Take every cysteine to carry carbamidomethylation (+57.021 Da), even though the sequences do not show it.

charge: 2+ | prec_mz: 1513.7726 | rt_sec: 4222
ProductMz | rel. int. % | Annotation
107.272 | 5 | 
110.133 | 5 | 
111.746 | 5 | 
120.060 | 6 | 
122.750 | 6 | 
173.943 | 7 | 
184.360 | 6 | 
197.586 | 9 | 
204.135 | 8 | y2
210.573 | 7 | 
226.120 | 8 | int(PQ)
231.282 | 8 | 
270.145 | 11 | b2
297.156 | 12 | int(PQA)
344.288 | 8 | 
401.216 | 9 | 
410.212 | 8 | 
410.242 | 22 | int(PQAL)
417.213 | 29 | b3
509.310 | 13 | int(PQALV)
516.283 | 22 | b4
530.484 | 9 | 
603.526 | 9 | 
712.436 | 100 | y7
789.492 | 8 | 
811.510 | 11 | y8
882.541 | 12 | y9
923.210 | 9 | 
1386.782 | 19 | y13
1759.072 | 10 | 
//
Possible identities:
- (+42.01)-LNFVYADETFNGNIPYLMAVPQALVGK | tentative, 40%
Measured neutral mass: 3025.531 Da

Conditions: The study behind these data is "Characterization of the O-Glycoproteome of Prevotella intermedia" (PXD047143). Sample: Prevotella intermedia ATCC 25611 = DSM 20706. Recorded for this sample: strain: ATCC 25611. Enzymatic digestion was performed using trypsin. Which instrument? Orbitrap Fusion Lumos.